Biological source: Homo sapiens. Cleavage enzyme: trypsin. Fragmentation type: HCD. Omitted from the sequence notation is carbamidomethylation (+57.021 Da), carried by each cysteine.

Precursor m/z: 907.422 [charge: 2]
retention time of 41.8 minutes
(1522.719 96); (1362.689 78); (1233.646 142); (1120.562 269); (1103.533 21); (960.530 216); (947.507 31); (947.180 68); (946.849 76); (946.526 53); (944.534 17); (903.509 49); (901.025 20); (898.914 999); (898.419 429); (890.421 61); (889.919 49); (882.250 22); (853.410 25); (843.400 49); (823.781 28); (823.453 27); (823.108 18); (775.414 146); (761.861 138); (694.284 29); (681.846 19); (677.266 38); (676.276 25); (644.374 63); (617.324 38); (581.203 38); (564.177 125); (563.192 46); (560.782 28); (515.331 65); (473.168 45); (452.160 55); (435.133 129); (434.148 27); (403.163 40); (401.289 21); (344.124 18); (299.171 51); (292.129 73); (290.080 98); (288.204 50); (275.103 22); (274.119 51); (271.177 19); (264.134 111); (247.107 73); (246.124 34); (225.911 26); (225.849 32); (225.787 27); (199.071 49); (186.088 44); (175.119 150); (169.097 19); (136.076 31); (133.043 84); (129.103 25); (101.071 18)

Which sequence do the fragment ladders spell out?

The neutral mass of the precursor (m/z 907.422, 2+) is 1812.829 Da.

Stepping through the y ions from the C-terminus, beginning from water plus a proton (19.018):
y1 175.119: +156.101 = R
y2 288.204: +113.085 = L/I
y3 401.289: +113.085 = L/I
y4 515.331: +114.042 = N
y5 644.374: +129.043 = E
y6 775.414: +131.040 = M
y7 903.509: +128.095 = K
y8 960.530: +57.021 = G
y9 1120.562: +160.032 = C(+57.02)
y10 1233.646: +113.084 = L/I
y11 1362.689: +129.043 = E
y12 1522.719: +160.030 = C(+57.02)
Gap from the last y ion to MH+: 291.12 = a gap (could be Q + Y, in either order)

b series, read from the N-terminus, starting from a proton (1.007):
b2 292.129: +291.122 = a gap (could be Q + Y, in either order)
b3 452.160: +160.031 = C(+57.02)
b4 581.203: +129.043 = E
b5 694.284: +113.081 = L/I

Together the steps give <291.122>CELCGKMENLLR, with each open stretch written as its mass. Leu and Ile weigh the same, so both are written L.

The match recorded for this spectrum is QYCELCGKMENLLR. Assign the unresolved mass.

QY accounts for the 291.122 gap (calc. 291.122).
Peptide mass: 1812.832 Da (calculated).

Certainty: 0.99
Assignments: 101.071 (a1), 133.043 (Imm-C(cam)), 136.076 (Imm-Y), 175.119 (y1), 264.134 (a2), 271.177 (y2-NH3), 274.119 (b2-H2O), 275.103 (b2-NH3), 288.204 (y2), 290.080 (int CE), 292.129 (b2), 401.289 (y3), 403.163 (int CEL), 434.148 (b3-H2O), 435.133 (b3-NH3), 452.160 (b3), 515.331 (y4), 560.782 (y9 2+), 563.192 (b4-H2O), 564.177 (b4-NH3), 581.203 (b4), 617.324 (y10 2+), 644.374 (y5), 676.276 (b5-H2O), 677.266 (b5-NH3), 681.846 (y11 2+), 694.284 (b5), 761.861 (y12 2+), 775.414 (y6), 843.400 (y13 2+), 898.419 (prec-H2O 2+), 898.914 (prec-NH3 2+), 903.509 (y7), 960.530 (y8), 1103.533 (y9-NH3), 1120.562 (y9), 1233.646 (y10), 1362.689 (y11), 1522.719 (y12)